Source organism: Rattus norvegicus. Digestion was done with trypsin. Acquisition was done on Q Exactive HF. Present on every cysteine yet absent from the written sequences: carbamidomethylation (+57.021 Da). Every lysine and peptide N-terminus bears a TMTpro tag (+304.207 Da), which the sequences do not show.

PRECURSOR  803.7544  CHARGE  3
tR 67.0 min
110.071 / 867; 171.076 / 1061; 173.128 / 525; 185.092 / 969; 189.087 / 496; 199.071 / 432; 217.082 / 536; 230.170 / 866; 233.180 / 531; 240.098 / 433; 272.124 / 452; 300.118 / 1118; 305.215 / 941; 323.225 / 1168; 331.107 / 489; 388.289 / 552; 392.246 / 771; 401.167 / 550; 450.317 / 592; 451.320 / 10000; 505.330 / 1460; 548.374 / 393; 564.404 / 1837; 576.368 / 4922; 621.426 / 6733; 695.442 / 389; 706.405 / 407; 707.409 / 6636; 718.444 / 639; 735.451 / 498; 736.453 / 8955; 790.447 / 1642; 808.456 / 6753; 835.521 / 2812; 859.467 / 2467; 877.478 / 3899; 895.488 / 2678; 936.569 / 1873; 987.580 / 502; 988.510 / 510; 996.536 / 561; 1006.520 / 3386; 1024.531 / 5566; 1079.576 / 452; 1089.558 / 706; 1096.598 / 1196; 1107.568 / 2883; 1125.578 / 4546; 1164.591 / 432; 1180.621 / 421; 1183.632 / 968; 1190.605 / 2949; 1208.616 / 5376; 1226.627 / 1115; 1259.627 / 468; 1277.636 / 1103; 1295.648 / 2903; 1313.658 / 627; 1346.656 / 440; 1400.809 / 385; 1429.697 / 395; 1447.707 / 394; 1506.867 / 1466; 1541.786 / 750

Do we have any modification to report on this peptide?
None to report.

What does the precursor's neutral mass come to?
M = (m/z − 1.00728) × 3 = 2408.241 Da.

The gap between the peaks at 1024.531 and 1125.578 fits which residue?
Taking the difference yields 101.047, in agreement with threonine (T), residue mass 101.048.

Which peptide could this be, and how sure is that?
  SIAMTSETTSCTVDGLK (prob. 0.99)

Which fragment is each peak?
451.320 y(1)+ | 736.453 y(4)+ | 808.456 b(5)+ | 621.426 y(3)+ | 707.409 b(4)+ | 1024.531 b(7)+ | 1208.616 b(9)-H2O+ | 576.368 b(3)+ | 1125.578 b(8)+ | 877.478 b(6)-H2O+ | 1006.520 b(7)-H2O+ | 1295.648 b(10)-H2O+ | 1107.568 b(8)-H2O+ | 835.521 y(5)+ | 895.488 b(6)+ | 936.569 y(6)+ | 564.404 y(2)+ | 790.447 b(5)-H2O+ | 505.330 b(2)+ | 1096.598 y(7)+ | 1226.627 b(9)+ | 171.076 int TS-H2O | 1183.632 y(8)+ | 305.215 tag ion | 392.246 b(1)+ | 718.444 y(4)-H2O+ | 1313.658 b(10)+ | 996.536 a(7)+ | 217.082 int SE | 189.087 int TS | 272.124 int VDG | 1079.576 y(7)-NH3+ | 199.071 int SE-H2O | 548.374 a(3)+

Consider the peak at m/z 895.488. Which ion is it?
m/z 895.488 is assigned as b(6)+, that is, the first 6 residues (SIAMTS), charge 1+.

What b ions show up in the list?
b1, b2, b3, b4, b5, b6, b7, b8, b9 and b10.